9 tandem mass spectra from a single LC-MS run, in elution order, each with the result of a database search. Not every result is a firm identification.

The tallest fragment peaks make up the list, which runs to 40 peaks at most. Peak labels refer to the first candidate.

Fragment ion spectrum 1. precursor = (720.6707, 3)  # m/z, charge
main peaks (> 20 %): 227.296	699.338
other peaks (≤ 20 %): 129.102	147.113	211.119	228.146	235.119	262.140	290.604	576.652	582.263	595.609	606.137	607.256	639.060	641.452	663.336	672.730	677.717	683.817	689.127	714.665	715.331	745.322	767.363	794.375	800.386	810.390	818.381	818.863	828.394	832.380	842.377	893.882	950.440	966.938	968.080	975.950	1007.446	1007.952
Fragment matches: y(1) at 147.113 | y(2) at 262.140 | y(11)++ at 683.817 | y(16)++ at 966.938 | b(2) at 228.146 | b(7) at 794.375 | b(14)++ at 842.377 | b(17)++ at 1007.446 | y(1)-H2O at 129.102 | b(2)-NH3 at 211.119 | parent-CH4SO+++ at 699.338 | parent-H2O+++ at 714.665 | b(17)++ M+1 at 1007.952
Rank 1: ARPPQEDM[Oxidation]TDREQLTNDK, 0.90
Mods: oxidation on M8; Matched intensity: 36%; Backbone bonds with an ion: 5 of 17; Source protein: Integrin alpha-8 (ITGA8, P53708)

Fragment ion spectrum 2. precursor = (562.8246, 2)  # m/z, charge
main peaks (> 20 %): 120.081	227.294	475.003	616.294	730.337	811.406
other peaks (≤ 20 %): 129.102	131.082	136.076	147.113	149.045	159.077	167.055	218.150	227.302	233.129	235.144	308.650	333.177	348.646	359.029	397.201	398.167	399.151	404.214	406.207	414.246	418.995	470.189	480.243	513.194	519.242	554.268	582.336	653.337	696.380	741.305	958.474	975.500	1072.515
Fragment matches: no ion series assigned
Rank 1: none found
Several fragments fit a peptide of similar m/z: GTVRPANDFNPDADAK/3 at m/z 563.27, with y(1) at 147.113 | b(2) at 159.077 | y(2) at 218.150 | y(3) at 333.177 | y(4) at 404.214 | b(4) at 414.246 | y(5) at 519.242 | b(6) at 582.336 | y(6) at 616.294 | b(7) at 696.380 | y(7) at 730.337 | b(8) at 811.406 | b(9) at 958.474 | b(10) at 1072.515

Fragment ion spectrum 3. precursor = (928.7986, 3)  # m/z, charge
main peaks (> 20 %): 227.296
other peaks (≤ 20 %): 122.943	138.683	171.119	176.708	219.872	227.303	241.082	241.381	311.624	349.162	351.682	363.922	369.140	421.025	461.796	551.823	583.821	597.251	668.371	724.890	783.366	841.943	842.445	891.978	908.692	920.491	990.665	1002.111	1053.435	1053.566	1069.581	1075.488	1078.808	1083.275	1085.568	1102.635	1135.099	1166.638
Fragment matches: y(9) at 1069.581 | y(10) at 1166.638 | y(10)++ at 583.821 | y(13)++ at 724.890 | y(15)++ at 841.943 | y(20)++ at 1085.568 | y(21)++ at 1135.099 | y(10)-CH4SO at 1102.635 | y(10)-CH4SO++ at 551.823 | y(20)-CH4SO++ at 1053.566 | b(2)-H2O at 241.082 | b(3)-H2O at 369.140 | b(5)-H2O at 597.251 | internal PHN at 349.162 | y(15)++ M+1 at 842.445
Rank 1: EEQEVAM[Oxidation]LGVPHNPAPPM[Oxidation]STVIHIR, 0.90
Mods: oxidation on M7 and oxidation on M18; Matched intensity: 33%; Backbone bonds with an ion: 6 of 24; Source protein: Interferon-induced transmembrane protein 2 (IFITM2, Q01629)

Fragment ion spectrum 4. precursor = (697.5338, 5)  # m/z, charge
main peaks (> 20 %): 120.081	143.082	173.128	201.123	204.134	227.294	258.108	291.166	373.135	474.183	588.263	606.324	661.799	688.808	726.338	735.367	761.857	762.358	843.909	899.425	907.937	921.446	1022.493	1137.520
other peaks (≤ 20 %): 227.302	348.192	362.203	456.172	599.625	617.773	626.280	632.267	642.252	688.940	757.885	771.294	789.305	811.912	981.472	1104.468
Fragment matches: y(13)++ at 757.885 | y(15)++ at 843.909 | y(16)++ at 907.937 | y(17)++ at 981.472 | b(2) at 201.123 | b(3) at 348.192 | b(13)++ at 726.338 | b(14)++ at 761.857 | b(16)++ at 899.425 | y(15)-CH4SO++ at 811.912 | a(2) at 173.128 | imm(F) at 120.081 | b(14)++ M+1 at 762.358
Rank 1: SLFPGHPHSAYEQAFQGDESVRIDAM[Oxidation]DVHVK, 0.90
Mods: oxidation on M26; Matched intensity: 39%; Backbone bonds with an ion: 7 of 30; Source protein: Prolow-density lipoprotein receptor-related protein 1 (LRP1, Q07954)
Apparently also in the isolation window: AADDTWEPFASGK/2 at m/z 697.82, with b(2) at 143.082 | y(2) at 204.134 | b(3) at 258.108 | y(3) at 291.166 | y(4) at 362.203 | b(4) at 373.135 | b(5) at 474.183 | y(6) at 606.324 | y(7) at 735.367 | b(7) at 789.305 | y(8) at 921.446 | y(9) at 1022.493 | b(10) at 1104.468 | y(10) at 1137.520

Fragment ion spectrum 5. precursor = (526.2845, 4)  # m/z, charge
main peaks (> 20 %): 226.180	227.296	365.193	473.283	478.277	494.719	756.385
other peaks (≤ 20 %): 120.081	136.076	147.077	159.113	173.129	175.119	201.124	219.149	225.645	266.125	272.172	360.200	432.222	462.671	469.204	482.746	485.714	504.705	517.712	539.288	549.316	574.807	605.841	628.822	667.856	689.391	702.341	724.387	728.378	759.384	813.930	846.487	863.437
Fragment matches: y(1) at 175.119 | y(3) at 360.200 | y(4) at 473.283 | y(7) at 846.487 | y(10)++ at 605.841 | y(13)++ at 756.385 | b(2) at 266.125 | b(3) at 365.193 | b(4) at 478.277 | b(11)++ at 628.822 | b(12)++ at 702.341 | y(13)-CH4SO++ at 724.387
Rank 1: HQVIIGDENHLM[Oxidation]LIINAR, 0.99
Mods: oxidation on M12; Matched intensity: 32%; Backbone bonds with an ion: 10 of 17; Source protein: Integrin alpha-8 (ITGA8, P53708)

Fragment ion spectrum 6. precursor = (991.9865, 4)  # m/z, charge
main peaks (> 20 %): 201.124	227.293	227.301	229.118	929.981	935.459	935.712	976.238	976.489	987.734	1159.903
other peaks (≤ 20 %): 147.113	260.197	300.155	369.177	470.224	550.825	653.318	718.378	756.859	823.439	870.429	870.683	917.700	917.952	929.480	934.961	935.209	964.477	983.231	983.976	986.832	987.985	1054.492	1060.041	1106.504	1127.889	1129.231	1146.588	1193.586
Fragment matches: y(1) at 147.113 | y(2) at 260.197 | y(9)++ at 550.825 | y(14)++ at 823.439 | y(16)++ at 929.480 | y(29)+++ at 1159.903 | y(30)+++ at 1193.586 | y(32)++++ at 934.961 | b(2) at 229.118 | b(3) at 300.155 | b(9) at 964.477 | b(13)++ at 756.859 | b(18)++ at 1054.492 | b(4)-H2O at 369.177 | b(5)-H2O at 470.224 | a(2) at 201.124 | parent-NH3++++ at 987.734 | y(16)++ M+1 at 929.981 | y(32)++++ M+1 at 935.209 | y(32)++++ M+2 at 935.459 | y(32)++++ M+3 at 935.712 | parent-NH3++++ M+1 at 987.985
Rank 1: DIASTPHELYRNDYATM[Oxidation]LPDSTEIDQDTINRIIK, 0.90
Mods: oxidation on M17; Matched intensity: 49%; Backbone bonds with an ion: 11 of 33; Source protein: Collagen alpha-2(VI) chain (COL6A2, P12110)

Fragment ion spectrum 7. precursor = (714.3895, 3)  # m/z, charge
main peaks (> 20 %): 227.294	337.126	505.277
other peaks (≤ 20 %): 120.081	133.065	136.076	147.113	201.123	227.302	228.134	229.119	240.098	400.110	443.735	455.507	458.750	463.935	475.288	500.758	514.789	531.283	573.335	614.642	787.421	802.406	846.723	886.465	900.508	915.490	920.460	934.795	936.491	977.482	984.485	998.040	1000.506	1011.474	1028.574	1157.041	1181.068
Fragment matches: y(5) at 573.335 | y(8) at 886.465 | y(8)++ at 443.735 | y(9) at 1000.506 | y(9)++ at 500.758 | b(7) at 802.406 | b(8) at 915.490 | b(9) at 1028.574 | b(9)++ at 514.789
Rank 1: RETTVSQLLINPTDLDIGR, 0.90
Mods: none; Matched intensity: 19%; Backbone bonds with an ion: 6 of 18; Source protein: Kin of IRRE-like protein 1 (KIRREL1, Q96J84)

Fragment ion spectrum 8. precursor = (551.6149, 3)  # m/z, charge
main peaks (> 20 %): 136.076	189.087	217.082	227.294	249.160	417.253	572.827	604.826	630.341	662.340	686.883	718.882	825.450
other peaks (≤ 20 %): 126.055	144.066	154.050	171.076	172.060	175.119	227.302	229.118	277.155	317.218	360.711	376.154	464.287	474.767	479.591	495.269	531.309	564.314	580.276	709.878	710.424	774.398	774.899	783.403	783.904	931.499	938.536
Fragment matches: y(1) at 175.119 | y(4) at 564.314 | y(5)++ at 360.711 | y(6)++ at 417.253 | y(7)++ at 474.767 | y(8)++ at 531.309 | y(9)++ at 604.826 | y(10)++ at 662.340 | y(11)++ at 718.882 | y(11)+++ at 479.591 | y(12)++ at 783.403 | b(2) at 217.082 | y(7)-NH3 at 931.499 | y(9)-CH4SO++ at 572.827 | y(10)-CH4SO++ at 630.341 | y(11)-CH4SO++ at 686.883 | y(11)-H2O++ at 709.878 | y(12)-H2O++ at 774.398 | a(2) at 189.087 | internal LD at 229.118 | internal LDM[Oxidation] at 376.154 | y(12)-H2O++ M+1 at 774.899 | y(12)++ M+1 at 783.904
Rank 1: SELDM[Oxidation]LDIREIFR, 0.99
Mods: oxidation on M5; Matched intensity: 78%; Backbone bonds with an ion: 10 of 12; Source protein: Annexin A6 (ANXA6, P08133)
Apparently also in the isolation window: YLDFVFAVK/2 at m/z 551.30, with b(2) at 277.155 | y(3) at 317.218 | y(4) at 464.287 | y(6) at 710.424 | y(7) at 825.450 | y(8) at 938.536

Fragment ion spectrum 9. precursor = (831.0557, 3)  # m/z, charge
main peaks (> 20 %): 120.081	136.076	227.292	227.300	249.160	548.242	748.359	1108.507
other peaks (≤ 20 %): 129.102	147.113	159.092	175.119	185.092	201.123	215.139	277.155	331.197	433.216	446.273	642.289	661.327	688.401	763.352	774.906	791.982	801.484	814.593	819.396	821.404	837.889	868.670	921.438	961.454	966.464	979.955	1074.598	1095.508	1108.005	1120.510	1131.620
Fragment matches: y(1) at 175.119 | y(4) at 433.216 | y(5) at 548.242 | y(6) at 661.327 | y(7) at 748.359 | y(8) at 819.396 | y(9) at 966.464 | y(10) at 1095.508 | y(19)++ at 1108.005 | b(2) at 277.155 | b(9) at 1120.510 | b(10)++ at 642.289 | b(12)++ at 763.352 | a(2) at 249.160 | imm(F) at 120.081 | imm(Y) at 136.076 | imm(W) at 159.092
Rank 1: IYWADAREDYIEFASLDGSNR, 0.99
Mods: none; Matched intensity: 37%; Backbone bonds with an ion: 11 of 20; Source protein: Prolow-density lipoprotein receptor-related protein 1 (LRP1, Q07954)

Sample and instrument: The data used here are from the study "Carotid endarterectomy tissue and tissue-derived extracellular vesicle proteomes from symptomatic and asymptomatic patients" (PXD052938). Sample from Homo sapiens. Protein cleavage by trypsin. Data were collected with HCD fragmentation on Orbitrap Exploris 480.